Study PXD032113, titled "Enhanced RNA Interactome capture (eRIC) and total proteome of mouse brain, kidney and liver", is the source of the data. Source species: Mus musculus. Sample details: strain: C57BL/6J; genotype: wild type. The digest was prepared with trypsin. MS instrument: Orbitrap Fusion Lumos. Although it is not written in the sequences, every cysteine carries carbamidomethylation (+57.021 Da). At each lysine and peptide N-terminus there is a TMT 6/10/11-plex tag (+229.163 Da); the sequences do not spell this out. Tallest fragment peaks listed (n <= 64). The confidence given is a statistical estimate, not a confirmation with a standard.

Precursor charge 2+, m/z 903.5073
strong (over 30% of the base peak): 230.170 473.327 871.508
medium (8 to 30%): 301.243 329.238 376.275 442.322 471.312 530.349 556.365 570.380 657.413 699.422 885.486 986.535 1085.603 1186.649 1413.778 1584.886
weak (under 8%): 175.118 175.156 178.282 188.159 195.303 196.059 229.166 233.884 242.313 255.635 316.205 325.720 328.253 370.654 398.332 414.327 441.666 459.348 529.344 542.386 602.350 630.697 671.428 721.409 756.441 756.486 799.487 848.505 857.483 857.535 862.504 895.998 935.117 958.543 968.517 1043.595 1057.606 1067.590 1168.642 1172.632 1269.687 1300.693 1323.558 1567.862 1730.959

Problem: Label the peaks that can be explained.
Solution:
y(1): 376.275
y(2): 473.327
y(4): 721.409
b(1): 329.238
b(2): 442.322
b(3): 570.380
b(4): 699.422
b(5): 756.441
b(6): 885.486
b(7): 986.535
b(8): 1085.603
b(9): 1186.649
y(3)-64: 556.365
y(3)-18: 602.350
y(4)-64: 657.413
y(8)-64: 1043.595
y(9)-64: 1172.632
y(10)-64: 1300.693
y(11)-64: 1413.778
b(7)-18: 968.517
b(8)-18: 1067.590
b(9)-18: 1168.642
b(10)-64: 1269.687
a(1): 301.243
a(2): 414.327
a(3): 542.386
a(4): 671.428
a(7): 958.543
a(8): 1057.606
parent-64(2+): 871.508
whole tag: 230.170

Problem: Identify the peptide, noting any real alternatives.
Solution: VLQEGETVTM[+15.9949]PK, probability 99%

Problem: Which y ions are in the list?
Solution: y1, y2 and y4.

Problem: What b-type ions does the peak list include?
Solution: b1, b2, b3, b4, b5, b6, b7, b8 and b9.

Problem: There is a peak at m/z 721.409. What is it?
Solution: m/z 721.409 represents y(4), namely the last 4 residues (TMPK), charge 1+.

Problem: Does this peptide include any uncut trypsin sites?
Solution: No.